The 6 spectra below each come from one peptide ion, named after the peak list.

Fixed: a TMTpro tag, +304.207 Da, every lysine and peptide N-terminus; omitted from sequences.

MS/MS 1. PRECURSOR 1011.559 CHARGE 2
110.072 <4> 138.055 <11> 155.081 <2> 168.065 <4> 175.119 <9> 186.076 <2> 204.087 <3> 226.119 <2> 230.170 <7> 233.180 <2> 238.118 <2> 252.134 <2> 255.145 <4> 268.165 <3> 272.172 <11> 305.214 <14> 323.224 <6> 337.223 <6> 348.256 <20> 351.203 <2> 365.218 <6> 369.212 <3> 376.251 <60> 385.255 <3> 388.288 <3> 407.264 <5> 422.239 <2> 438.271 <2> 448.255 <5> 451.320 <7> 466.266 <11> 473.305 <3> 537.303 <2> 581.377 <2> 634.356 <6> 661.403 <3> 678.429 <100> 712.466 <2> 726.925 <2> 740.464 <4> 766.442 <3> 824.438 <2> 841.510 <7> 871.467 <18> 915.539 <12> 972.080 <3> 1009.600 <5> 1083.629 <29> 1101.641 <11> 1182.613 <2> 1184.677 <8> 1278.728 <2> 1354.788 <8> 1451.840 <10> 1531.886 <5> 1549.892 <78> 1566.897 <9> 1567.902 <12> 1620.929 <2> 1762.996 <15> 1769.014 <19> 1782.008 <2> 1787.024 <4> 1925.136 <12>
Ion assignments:
175.12 → y1
272.17 → y2
385.26 → y3
581.38 → y5
678.43 → y6
376.25 → b1
473.31 → b2
740.46 → b5
841.51 → b6
1009.60 → b8
255.15 → y2-NH3
661.40 → y6-NH3
915.54 → y9-H3PO4
1083.63 → y11-H3PO4
1184.68 → y12-H3PO4
1354.79 → y14-H3PO4
1451.84 → y15-H3PO4
348.26 → a1
712.47 → a5
155.08 → internal PG
252.13 → internal PPG
268.17 → internal PGL
365.22 → internal PPGL
369.21 → internal PGLT
407.26 → internal PPVL
466.27 → internal PPGLT
537.30 → internal PGLTPA
305.21 → tag ion
Call: APPGLTPAPAS(+79.97)PPVLPR (99%)
Monoisotopic mass: 2021.1036 Da
Order taken from the database: P3-L5, P7-A8, P9-S11, P13-V14

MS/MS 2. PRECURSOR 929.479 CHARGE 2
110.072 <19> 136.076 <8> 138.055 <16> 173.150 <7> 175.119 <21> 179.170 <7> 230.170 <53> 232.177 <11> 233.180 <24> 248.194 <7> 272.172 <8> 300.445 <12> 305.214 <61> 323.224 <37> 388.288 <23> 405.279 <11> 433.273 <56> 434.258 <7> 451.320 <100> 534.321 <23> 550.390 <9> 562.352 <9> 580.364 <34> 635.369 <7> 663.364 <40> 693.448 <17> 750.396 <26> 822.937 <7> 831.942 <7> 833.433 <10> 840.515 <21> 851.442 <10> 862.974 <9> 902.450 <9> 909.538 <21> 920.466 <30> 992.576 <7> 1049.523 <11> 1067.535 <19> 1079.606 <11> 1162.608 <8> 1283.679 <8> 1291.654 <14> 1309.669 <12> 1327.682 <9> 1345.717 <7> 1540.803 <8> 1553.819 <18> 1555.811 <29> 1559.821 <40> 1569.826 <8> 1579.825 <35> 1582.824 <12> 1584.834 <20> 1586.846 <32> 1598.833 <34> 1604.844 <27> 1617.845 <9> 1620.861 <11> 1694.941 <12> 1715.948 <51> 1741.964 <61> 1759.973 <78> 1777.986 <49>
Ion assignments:
451.32 → y1
580.36 → y2
693.45 → y3
840.52 → y4
433.27 → b1
534.32 → b2
663.36 → b3
750.40 → b4
851.44 → b5
562.35 → y2-H2O
909.54 → y5-H3PO4
833.43 → b5-H2O
1067.54 → b7-H3PO4
1309.67 → b9-H3PO4
405.28 → a1
635.37 → a3
920.47 → parent-H2O++
305.21 → tag ion
Call: QTESTS(+79.97)FLEK (99%)
Monoisotopic mass: 1856.9418 Da
Order taken from the database: none

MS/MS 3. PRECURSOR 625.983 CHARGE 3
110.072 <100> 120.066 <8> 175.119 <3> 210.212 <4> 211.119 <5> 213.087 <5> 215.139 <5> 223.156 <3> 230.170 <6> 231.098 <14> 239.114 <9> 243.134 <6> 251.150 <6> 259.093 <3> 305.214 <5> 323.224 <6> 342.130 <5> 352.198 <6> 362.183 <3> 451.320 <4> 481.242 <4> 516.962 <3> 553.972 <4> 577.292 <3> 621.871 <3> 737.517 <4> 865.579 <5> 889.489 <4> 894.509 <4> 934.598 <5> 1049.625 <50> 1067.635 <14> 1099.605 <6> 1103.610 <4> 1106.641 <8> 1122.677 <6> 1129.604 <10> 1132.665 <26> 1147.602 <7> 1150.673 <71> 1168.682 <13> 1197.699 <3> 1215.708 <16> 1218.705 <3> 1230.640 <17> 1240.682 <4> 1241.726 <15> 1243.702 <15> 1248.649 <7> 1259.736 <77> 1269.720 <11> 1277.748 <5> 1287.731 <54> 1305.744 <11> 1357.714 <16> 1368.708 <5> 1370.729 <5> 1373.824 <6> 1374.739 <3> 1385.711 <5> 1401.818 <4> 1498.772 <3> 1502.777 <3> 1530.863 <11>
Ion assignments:
120.07 → y1
737.52 → b1
865.58 → b2
1147.60 → b4
1248.65 → b5
1385.71 → b6
231.10 → y2-H2O
934.60 → b3-H3PO4
1049.63 → b4-H3PO4
1129.60 → b4-H2O
1150.67 → b5-H3PO4
1230.64 → b5-H2O
1287.73 → b6-H3PO4
1357.71 → a6
211.12 → internal TH-CO
215.14 → internal LE-CO
223.16 → internal HL-CO
239.11 → internal TH
243.13 → internal LE
251.15 → internal HL
259.09 → internal EE
352.20 → internal THL
481.24 → internal THLE
110.07 → imm H
305.21 → tag ion
Call: KQS(+79.97)DTHLEET (95%)
Monoisotopic mass: 1874.9272 Da
Order taken from the database: S3-D4, L7-E9

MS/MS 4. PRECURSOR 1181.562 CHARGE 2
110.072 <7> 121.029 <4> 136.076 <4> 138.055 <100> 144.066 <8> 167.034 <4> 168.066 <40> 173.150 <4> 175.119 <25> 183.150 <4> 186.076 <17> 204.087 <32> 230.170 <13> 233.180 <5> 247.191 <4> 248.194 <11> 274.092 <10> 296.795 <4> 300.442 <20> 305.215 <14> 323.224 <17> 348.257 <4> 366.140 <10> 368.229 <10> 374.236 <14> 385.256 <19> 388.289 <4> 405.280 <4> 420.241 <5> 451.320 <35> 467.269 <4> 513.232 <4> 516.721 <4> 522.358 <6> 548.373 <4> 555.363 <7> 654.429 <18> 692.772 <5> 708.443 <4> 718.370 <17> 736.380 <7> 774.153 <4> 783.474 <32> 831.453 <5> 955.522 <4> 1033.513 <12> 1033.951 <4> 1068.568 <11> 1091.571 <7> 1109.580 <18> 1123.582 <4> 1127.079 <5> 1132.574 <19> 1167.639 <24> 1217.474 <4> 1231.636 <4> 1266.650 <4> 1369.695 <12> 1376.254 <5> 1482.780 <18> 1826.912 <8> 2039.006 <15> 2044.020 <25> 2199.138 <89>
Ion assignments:
175.12 → y1
385.26 → y3
555.36 → y5
654.43 → y6
783.47 → y7
1132.57 → y10
1231.64 → y11
368.23 → y3-NH3
1068.57 → y10-CH4SO
1167.64 → y11-CH4SO
1369.70 → y13-CH4SO
1482.78 → y14-CH4SO
1826.91 → y17-CH4SO
718.37 → b4-H3PO4
831.45 → b5-H3PO4
1033.51 → b7-H3PO4
305.22 → tag ion
Call: S(+79.97)TQDLSDVSM(+15.99)DEVGIPLR (90%)
Monoisotopic mass: 2361.1096 Da
Order taken from the database: S1-D7, S9-D11, G14-I15, P16-L17

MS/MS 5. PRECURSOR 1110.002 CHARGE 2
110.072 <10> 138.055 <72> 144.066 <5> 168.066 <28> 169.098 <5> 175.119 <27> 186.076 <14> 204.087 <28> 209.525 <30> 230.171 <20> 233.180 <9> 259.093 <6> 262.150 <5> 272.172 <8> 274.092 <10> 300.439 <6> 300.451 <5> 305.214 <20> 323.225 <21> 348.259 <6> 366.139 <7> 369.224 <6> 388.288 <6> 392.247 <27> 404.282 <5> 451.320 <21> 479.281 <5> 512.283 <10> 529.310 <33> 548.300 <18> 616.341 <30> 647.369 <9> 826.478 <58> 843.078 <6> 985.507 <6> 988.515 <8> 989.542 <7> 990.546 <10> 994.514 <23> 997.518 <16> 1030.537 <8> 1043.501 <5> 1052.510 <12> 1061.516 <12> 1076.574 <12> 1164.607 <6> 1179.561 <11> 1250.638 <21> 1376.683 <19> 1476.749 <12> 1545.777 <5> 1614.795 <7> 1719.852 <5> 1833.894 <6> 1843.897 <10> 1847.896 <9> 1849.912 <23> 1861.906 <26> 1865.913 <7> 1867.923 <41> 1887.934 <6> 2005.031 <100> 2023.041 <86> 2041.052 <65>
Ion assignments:
175.12 → y1
262.15 → y2
529.31 → y5
616.34 → y6
826.48 → y8
989.54 → y9
1076.57 → y10
1250.64 → y12
392.25 → b1
479.28 → b2
512.28 → y5-NH3
1376.68 → y14-H3PO4
548.30 → b3-H3PO4
647.37 → b4-H3PO4
305.21 → tag ion
Call: SSS(+79.97)VGS(+79.97)SSSYPISPAVSR (90%)
Monoisotopic mass: 2217.9881 Da
Order taken from the database: S3-S6, P11-I12, P14-V16

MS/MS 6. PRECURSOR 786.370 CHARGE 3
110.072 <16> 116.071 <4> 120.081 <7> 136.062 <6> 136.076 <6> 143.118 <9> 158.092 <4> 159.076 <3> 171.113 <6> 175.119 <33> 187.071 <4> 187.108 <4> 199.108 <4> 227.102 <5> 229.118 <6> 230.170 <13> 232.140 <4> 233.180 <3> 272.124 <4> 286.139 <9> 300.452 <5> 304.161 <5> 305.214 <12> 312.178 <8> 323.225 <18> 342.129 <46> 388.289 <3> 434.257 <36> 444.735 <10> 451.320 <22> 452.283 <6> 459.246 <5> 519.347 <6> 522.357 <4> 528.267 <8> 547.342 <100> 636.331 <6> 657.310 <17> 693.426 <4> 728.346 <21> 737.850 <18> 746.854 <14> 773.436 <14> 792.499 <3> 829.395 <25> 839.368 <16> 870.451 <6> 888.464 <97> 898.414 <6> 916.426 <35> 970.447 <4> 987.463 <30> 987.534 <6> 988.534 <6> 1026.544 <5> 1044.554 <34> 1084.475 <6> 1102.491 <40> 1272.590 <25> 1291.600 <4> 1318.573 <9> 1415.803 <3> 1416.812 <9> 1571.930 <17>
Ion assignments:
175.12 → y1
312.18 → y2
459.25 → y3
434.26 → b1
547.34 → b2
773.44 → b4
888.46 → b5
987.53 → b6
1044.55 → b7
158.09 → y1-NH3
528.27 → y4-H3PO4
657.31 → y5-H3PO4
728.35 → y6-H3PO4
829.40 → y7-H3PO4
916.43 → y8-H3PO4
987.46 → y9-H3PO4
1102.49 → y10-H3PO4
1272.59 → y12-H3PO4
870.45 → b5-H2O
1026.54 → b7-H2O
519.35 → a2
143.12 → internal GL-CO
159.08 → internal AS
171.11 → internal GL
187.07 → internal DA
199.11 → internal PE-CO
227.10 → internal PE
229.12 → internal LD
272.12 → internal DVG
286.14 → internal GLD
342.13 → internal PED
110.07 → imm H
120.08 → imm F
305.21 → tag ion
988.53 → b6 13C
Call: ELPEDVGLDASTAES(+79.97)FHR (99%)
Monoisotopic mass: 2356.0909 Da
Order taken from the database: P3-E4, L8-S15

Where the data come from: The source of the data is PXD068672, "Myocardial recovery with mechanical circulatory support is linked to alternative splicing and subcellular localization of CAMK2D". The sample material stems from Homo sapiens. The study looks for molecular signatures of myocardial recovery after left ventricular assist device (LVAD) support in heart failure. Paired pre- and post-LVAD left ventricular samples from responders and non-responders, plus non-failing control hearts, were profiled by TMTpro quantitative proteomics and phosphoproteomics. Cleavage enzyme: trypsin. Instrument of acquisition: Q Exactive HF-X. Fragment m/z values are singly charged equivalents where a charge could be assigned, and as recorded otherwise.